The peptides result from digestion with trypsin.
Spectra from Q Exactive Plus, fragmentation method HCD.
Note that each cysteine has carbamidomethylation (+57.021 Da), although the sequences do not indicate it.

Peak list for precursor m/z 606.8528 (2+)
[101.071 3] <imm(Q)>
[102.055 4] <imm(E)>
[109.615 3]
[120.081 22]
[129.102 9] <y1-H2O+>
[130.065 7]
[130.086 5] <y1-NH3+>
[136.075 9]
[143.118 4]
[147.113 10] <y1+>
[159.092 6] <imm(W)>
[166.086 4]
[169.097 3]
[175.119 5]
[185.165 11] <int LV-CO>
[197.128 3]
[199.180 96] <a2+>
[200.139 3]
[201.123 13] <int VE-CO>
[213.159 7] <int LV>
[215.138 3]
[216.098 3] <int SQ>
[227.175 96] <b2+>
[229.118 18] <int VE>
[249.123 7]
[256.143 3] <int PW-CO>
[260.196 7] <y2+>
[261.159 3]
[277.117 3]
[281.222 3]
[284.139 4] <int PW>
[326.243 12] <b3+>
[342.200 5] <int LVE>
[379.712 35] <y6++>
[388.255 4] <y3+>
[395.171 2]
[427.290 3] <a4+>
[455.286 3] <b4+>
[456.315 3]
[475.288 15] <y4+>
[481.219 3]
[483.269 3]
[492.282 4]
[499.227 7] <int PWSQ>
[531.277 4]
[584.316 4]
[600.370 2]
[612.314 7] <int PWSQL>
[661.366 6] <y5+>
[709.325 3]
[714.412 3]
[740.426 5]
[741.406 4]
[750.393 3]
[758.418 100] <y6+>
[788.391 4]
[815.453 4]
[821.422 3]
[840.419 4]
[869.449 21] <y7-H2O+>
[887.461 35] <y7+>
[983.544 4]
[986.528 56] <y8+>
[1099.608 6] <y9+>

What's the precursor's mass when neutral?
From (m/z − 1.00728) × 2 we get 1211.691 Da.

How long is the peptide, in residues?
10 residues.

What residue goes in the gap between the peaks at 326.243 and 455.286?
The interval measures 129.043 and matches glutamate (E), residue mass 129.043.

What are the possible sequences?
LLVEPWSQLK
Conf.: very strong

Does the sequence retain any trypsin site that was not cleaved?
The peptide contains none.

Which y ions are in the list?
y1, y2, y3, y4, y5, y6, y7, y8 and y9.

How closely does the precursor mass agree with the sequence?
theoretical_mz=606.8530; error=-0.3 ppm.